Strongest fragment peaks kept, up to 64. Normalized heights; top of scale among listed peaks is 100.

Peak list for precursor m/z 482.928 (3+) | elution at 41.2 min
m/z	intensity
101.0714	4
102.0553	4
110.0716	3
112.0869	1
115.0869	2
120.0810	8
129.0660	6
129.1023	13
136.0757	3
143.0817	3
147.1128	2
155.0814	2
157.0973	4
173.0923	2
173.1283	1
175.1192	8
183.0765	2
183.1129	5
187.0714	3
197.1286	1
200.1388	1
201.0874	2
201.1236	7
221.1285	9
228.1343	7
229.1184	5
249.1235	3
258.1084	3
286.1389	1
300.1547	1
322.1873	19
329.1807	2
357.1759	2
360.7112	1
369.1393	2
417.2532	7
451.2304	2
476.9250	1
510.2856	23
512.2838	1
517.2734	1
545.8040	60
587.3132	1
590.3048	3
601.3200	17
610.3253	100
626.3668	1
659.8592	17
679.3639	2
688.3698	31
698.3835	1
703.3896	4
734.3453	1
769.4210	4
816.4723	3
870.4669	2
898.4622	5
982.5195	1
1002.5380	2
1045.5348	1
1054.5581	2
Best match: AGVEAGEIIREFR
Est. probability: 0.99
Modified residues: none | Monoisotopic mass: 1445.7627 Da | Backbone bonds with an ion: 10 of 12 | Source protein: Large ribosomal subunit protein uL3 (rplC, Q0K619) | Protein positions: 72-84
Peaks accounted for: 101.07 a(2), 102.06 imm. E, 112.09 imm. R-NH3, 120.08 imm. F, 129.07 b(2), 129.10 internal GV-CO, 157.10 internal GV, 173.09 internal EA-CO, 175.12 y(1), 183.08 internal EA-H2O, 187.07 internal GE, 200.14 a(3), 201.09 internal EA, 201.12 internal VE-CO, 228.13 b(3), 229.12 internal VE, 258.11 internal EAG, 286.14 internal GVE, 300.15 internal VEA, 322.19 y(2), 329.18 a(4), 357.18 b(4), 360.71 y(5)^2, 417.25 y(6)^2, 451.23 y(3), 476.93 precursor-H2O^3, 510.29 y(8)^2, 545.80 y(9)^2, 590.30 y(4)-NH3, 601.32 y(10)-H2O^2, 610.33 y(10)^2, 659.86 y(11)^2, 679.36 y(12)-H2O^2, 688.37 y(12)^2, 703.39 y(5)-NH3, 816.47 y(6)-NH3, 1002.54 y(8)-NH3

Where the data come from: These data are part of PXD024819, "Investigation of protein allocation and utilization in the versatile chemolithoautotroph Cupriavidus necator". This one is from Cupriavidus necator H16. Recorded for this sample: strain: H16 (DSM 428); genome: GCA_000009285.2; material: whole cells; setting: chemostat steady state; medium: minimal medium, ammonium limitation (fructose carbon source); dilution rate: 0.20 per hour. Enzyme: trypsin. Instrument and fragmentation method: Q Exactive HF, HCD.